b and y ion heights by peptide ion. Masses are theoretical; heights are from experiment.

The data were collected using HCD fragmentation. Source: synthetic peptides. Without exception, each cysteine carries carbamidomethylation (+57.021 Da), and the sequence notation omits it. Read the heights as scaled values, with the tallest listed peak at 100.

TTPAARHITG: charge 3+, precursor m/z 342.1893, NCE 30
177.087 : 48 [y(2)]
203.103 : 37 [b(2)]
363.206 : 6 [y(7)^2]
411.733 : 46 [y(8)^2]
583.331 : 7 [y(5)]
654.368 : 44 [y(6)]
725.405 : 100 [y(7)]
735.390 : 4 [b(7)]

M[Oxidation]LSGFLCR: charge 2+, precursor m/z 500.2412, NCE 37
175.119 : 19 [y(1)]
261.127 : 19 [b(2)]
298.155 : 1 [y(4)^2]
335.150 : 17 [y(2)]
348.159 : 4 [b(3)]
448.234 : 20 [y(3)]
595.302 : 10 [y(4)]
652.324 : 43 [y(5)]
739.356 : 100 [y(6)]
852.440 : 15 [y(7)]

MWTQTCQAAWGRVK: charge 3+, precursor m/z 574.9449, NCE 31
147.113 : 10 [y(1)]
318.127 : 28 [b(2)]
323.195 : 3 [y(5)^2]
459.304 : 30 [y(4)]
538.277 : 4 [y(9)^2]
588.801 : 19 [y(10)^2]
645.383 : 31 [y(5)]
652.830 : 21 [y(11)^2]
703.354 : 100 [y(12)^2]
716.420 : 26 [y(6)]
787.457 : 20 [y(7)]
796.394 : 34 [y(13)^2]
915.516 : 8 [y(8)]
1075.547 : 10 [y(9)]
1176.594 : 15 [y(10)]

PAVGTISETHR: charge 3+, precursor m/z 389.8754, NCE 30
156.593 : 2 [y(2)^2]
169.097 : 36 [b(2)]
175.119 : 26 [y(1)]
207.116 : 7 [y(3)^2]
268.166 : 13 [b(3)]
271.638 : 2 [y(4)^2]
312.178 : 16 [y(2)]
315.154 : 15 [y(5)^2]
325.187 : 9 [b(4)]
371.696 : 3 [y(6)^2]
413.226 : 42 [y(3)]
422.220 : 5 [y(7)^2]
426.235 : 28 [b(5)]
450.730 : 9 [y(8)^2]
500.265 : 3 [y(9)^2]
539.319 : 3 [b(6)]
542.268 : 34 [y(4)]
629.300 : 100 [y(5)]
742.384 : 11 [y(6)]
843.432 : 5 [y(7)]
900.453 : 22 [y(8)]

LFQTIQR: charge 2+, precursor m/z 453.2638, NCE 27
175.119 : 8 [y(1)]
261.160 : 17 [b(2)]
303.178 : 9 [y(2)]
323.188 : 3 [y(5)^2]
389.218 : 3 [b(3)]
396.722 : 7 [y(6)^2]
416.262 : 10 [y(3)]
490.266 : 1 [b(4)]
517.309 : 45 [y(4)]
645.368 : 100 [y(5)]
792.436 : 23 [y(6)]

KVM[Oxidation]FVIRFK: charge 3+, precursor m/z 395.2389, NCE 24
147.113 : 7 [y(1)]
188.107 : 2 [b(3)^2]
228.171 : 3 [b(2)]
282.187 : 7 [y(4)^2]
294.181 : 5 [y(2)]
311.175 : 1 [b(5)^2]
331.721 : 4 [y(5)^2]
375.206 : 14 [b(3)]
405.255 : 9 [y(6)^2]
445.768 : 12 [b(7)^2]
450.282 : 26 [y(3)]
478.773 : 43 [y(7)^2]
519.302 : 10 [b(8)^2]
522.274 : 43 [b(4)]
528.307 : 100 [y(8)^2]
563.366 : 94 [y(4)]
621.343 : 11 [b(5)]
662.435 : 14 [y(5)]
809.503 : 15 [y(6)]
956.539 : 1 [y(7)]

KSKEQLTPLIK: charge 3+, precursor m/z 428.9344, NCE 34
147.113 : 67 [y(1)]
216.134 : 19 [b(2)]
235.670 : 16 [y(4)^2]
260.197 : 52 [y(2)]
357.711 : 3 [b(6)^2]
373.281 : 15 [y(3)]
408.235 : 10 [b(7)^2]
456.761 : 16 [b(8)^2]
470.334 : 100 [y(4)]
535.334 : 6 [y(9)^2]
569.845 : 4 [b(10)^2]
571.381 : 31 [y(5)]
578.850 : 16 [y(10)^2]
601.330 : 8 [b(5)]
684.465 : 12 [y(6)]
714.414 : 6 [b(6)]
812.524 : 6 [y(7)]
815.462 : 11 [b(7)]
941.567 : 12 [y(8)]
1025.599 : 8 [b(9)]

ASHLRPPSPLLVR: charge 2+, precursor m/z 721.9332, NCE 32
159.076 : 4 [b(2)]
175.119 : 78 [y(1)]
274.187 : 4 [y(2)]
296.135 : 30 [b(3)]
409.219 : 12 [b(4)]
472.259 : 5 [b(9)^2]
528.801 : 20 [b(10)^2]
565.320 : 39 [b(5)]
574.369 : 4 [y(10)^2]
585.343 : 17 [b(11)^2]
634.877 : 11 [b(12)^2]
642.899 : 4 [y(11)^2]
781.493 : 6 [y(7)]
846.458 : 5 [b(8)]
878.546 : 100 [y(8)]
1056.595 : 9 [b(10)]
1169.679 : 5 [b(11)]
1268.747 : 15 [b(12)]

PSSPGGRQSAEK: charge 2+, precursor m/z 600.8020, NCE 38
147.113 : 40 [y(1)]
185.092 : 40 [b(2)]
272.124 : 15 [b(3)]
276.155 : 13 [y(2)]
347.193 : 3 [y(3)]
434.225 : 7 [y(4)]
465.244 : 53 [y(9)^2]
508.760 : 37 [y(10)^2]
552.276 : 17 [y(11)^2]
639.321 : 5 [b(7)]
775.406 : 5 [y(7)]
832.427 : 21 [y(8)]
925.449 : 6 [b(10)]
929.480 : 100 [y(9)]
1016.512 : 43 [y(10)]
1054.491 : 8 [b(11)]
1103.544 : 47 [y(11)]

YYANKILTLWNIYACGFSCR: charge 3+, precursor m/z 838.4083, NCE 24
175.119 : 3 [y(1)]
327.134 : 10 [b(2)]
335.150 : 5 [y(2)]
393.655 : 11 [y(6)^2]
398.171 : 3 [b(3)]
422.182 : 18 [y(3)]
429.173 : 6 [y(7)^2]
510.705 : 14 [y(8)^2]
512.214 : 4 [b(4)]
540.808 : 4 [b(9)^2]
567.247 : 4 [y(9)^2]
569.250 : 9 [y(4)]
626.271 : 33 [y(5)]
633.848 : 12 [b(10)^2]
640.309 : 5 [b(5)]
690.869 : 41 [b(11)^2]
717.308 : 4 [y(11)^2]
747.411 : 31 [b(12)^2]
753.393 : 5 [b(6)]
786.302 : 55 [y(6)]
857.339 : 67 [y(7)]
866.477 : 12 [b(7)]
967.525 : 12 [b(8)]
1020.403 : 100 [y(8)]
1080.609 : 26 [b(9)]
1094.046 : 8 [y(18)^2]
1133.487 : 15 [y(9)]
1247.530 : 18 [y(10)]
1266.688 : 7 [b(10)]
1380.731 : 15 [b(11)]
1493.815 : 7 [b(12)]

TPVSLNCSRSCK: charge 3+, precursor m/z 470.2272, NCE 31
147.113 : 6 [y(1)]
199.108 : 11 [b(2)]
298.176 : 3 [b(3)]
307.143 : 1 [y(2)]
319.158 : 1 [y(5)^2]
385.208 : 1 [b(4)]
394.175 : 1 [y(3)]
399.173 : 2 [y(6)^2]
456.195 : 15 [y(7)^2]
512.737 : 17 [y(8)^2]
550.277 : 2 [y(4)]
551.769 : 1 [b(10)^2]
556.253 : 100 [y(9)^2]
605.787 : 54 [y(10)^2]
612.335 : 1 [b(6)]
631.784 : 1 [b(11)^2]
637.309 : 6 [y(5)]
654.313 : 13 [y(11)^2]
797.339 : 8 [y(6)]
911.382 : 12 [y(7)]
1024.466 : 3 [y(8)]
1111.498 : 5 [y(9)]
1210.567 : 1 [y(10)]